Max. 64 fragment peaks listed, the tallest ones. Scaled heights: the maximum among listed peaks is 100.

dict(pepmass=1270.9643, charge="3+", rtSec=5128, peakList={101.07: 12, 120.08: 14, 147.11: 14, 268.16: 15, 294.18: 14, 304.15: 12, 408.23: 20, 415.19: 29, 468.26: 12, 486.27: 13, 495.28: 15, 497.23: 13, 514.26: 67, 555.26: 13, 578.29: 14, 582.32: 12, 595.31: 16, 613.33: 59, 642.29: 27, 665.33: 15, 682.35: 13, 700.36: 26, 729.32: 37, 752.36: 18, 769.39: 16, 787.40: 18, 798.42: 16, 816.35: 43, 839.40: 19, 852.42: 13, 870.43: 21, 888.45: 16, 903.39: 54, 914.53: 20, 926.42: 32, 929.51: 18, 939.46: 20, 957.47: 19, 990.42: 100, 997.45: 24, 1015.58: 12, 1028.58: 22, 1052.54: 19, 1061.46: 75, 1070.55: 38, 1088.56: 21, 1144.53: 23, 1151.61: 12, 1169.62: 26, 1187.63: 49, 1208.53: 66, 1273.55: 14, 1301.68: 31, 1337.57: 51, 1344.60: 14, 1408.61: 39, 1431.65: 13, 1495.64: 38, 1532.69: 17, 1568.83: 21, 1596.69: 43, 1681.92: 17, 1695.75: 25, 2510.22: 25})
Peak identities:
- y9, 990.42
- y10, 1061.46
- b5, 514.26
- y11, 1208.53
- b6, 613.33
- y8, 903.39
- y12, 1337.57
- b12, 1187.63
- y15, 1596.69
- y7, 816.35
- y13, 1408.61
- y14, 1495.64
- b11-H2O, 1070.55
- y6, 729.32
- y9-CH4SO, 926.42
- b13, 1301.68
- b4, 415.19
- y5, 642.29
- b7, 700.36
- b12-H2O, 1169.62
- y24, 2510.22
- y16, 1695.75
- y10-CH4SO, 997.45
- y11-CH4SO, 1144.53
- b16, 1568.83
- b9-H2O, 870.43
- b11, 1088.56
- y3, 408.23
- b10-H2O, 957.47
- y7-CH4SO, 752.36
- b8, 787.40
- b17, 1681.92
- y15-CH4SO, 1532.69
- b8-H2O, 769.39
- b6-H2O, 595.31
- b9, 888.45
- y6-CH4SO, 665.33
- y5-CH4SO, 578.29
- y13-CH4SO, 1344.60
- y1, 147.11
- Imm-F, 120.08
- b7-H2O, 682.35
- y14-CH4SO, 1431.65
- a5, 486.27
- y4, 555.26
- b5-NH3, 497.23
- Imm-Q, 101.07
Ranking:
1) ASQQVVSSTSLVNPLGISSFIVTSAEFASSSSSM[Oxidation]NFK | 0.99
Elemental formula: C165H264N42O59S; Mass error: +1.1 ppm; Backbone bonds with an ion: 26 of 36; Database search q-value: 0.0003; Neutral mass: 3809.871 Da

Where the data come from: Proteolysis: trypsin.